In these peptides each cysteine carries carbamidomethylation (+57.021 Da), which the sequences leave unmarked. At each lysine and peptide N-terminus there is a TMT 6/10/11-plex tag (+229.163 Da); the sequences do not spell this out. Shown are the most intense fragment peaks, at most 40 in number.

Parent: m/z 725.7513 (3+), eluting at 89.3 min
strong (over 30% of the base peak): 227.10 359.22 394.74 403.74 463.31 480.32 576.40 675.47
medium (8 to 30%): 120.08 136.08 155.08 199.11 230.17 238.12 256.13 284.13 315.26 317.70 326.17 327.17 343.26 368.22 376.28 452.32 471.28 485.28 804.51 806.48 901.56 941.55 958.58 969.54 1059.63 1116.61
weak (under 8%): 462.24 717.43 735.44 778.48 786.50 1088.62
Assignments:
y(1) +K: 376.28
y(2) +S: 463.31
y(3) +I: 576.40
y(4) +V: 675.47
y(5) +E: 804.51
y(6) +P: 901.56
y(7) +G: 958.58
y(8) +T: 1059.63
b(1) +L: 343.26
b(2) +H: 480.32
b(4)(2+) +PG: 317.70
b(5) +T: 735.44
b(5)(2+): 368.22
b(6) +A: 806.48
b(6)(2+): 403.74
b(7) +Y: 969.54
b(7)(2+): 485.28
b(8) +F: 1116.61
y(5)-H2O: 786.50
y(7)-NH3(2+): 471.28
b(5)-H2O: 717.43
b(5)-H2O(2+): 359.22
b(6)-H2O(2+): 394.74
a(1): 315.26
a(2): 452.32
a(6): 778.48
a(7): 941.55
a(8): 1088.62
internal-PG: 155.08
internal-PE-CO: 199.11
internal-PE: 227.10
internal-PGT-H2O: 238.12
internal-PGT: 256.13
internal-GPE: 284.13
internal-PEV: 326.17
internal-PGTA: 327.17
F immonium: 120.08
Y immonium: 136.08
cleaved tag: 230.17
Sequence: LHPGTAYFTGPEVISK 99%
Theoretical neutral mass: 2174.2141 Da
Share of listed intensity explained: 99%
Backbone bonds with an ion: 14 of 15
Source protein: GCN5-related N-acetyltransferase (Dhaf_3210, B8G1H7)
Position in protein: 179-194
Taxon: Desulfitobacterium hafniense
Observed mass: 2174.232 Da

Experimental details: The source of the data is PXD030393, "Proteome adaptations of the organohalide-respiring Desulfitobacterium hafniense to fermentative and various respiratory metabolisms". Source species: Desulfitobacterium hafniense DCB-2. Protease for the digest: trypsin. Instrument: Orbitrap Fusion Lumos, HCD.